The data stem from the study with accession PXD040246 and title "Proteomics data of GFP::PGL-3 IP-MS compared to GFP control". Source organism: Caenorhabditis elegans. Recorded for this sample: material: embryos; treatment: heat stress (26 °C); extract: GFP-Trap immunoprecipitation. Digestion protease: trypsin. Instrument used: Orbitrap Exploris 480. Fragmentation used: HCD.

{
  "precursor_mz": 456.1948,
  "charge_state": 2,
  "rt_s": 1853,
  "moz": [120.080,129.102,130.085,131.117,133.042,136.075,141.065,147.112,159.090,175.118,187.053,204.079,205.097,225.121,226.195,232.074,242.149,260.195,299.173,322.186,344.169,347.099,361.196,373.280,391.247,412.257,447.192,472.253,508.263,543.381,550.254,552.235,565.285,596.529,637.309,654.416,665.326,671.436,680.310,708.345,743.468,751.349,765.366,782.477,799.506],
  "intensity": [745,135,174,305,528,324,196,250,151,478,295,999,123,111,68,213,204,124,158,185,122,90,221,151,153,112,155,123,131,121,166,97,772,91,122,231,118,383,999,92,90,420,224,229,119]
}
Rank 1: C(cam)ADGFWR
Confidence: 99%
Other possibilities: none
Elemental formula: C40H54N12O11S; Bonds covered: 6 of 6; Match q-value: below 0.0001; Species: Caenorhabditis elegans; Order not shown by the fragments: none
Identified fragments: {"y1": 175.118, "y2": 361.196, "y3": 508.263, "y4": 565.285, "y5": 680.310, "y6": 751.349, "b2": 232.074, "b3": 347.099, "y2-NH3": 344.169, "a1": 133.042, "a2": 204.079, "precursor-H2O(2+)": 447.192, "GF internal": 205.097, "Imm-F": 120.080, "Imm-W": 159.090}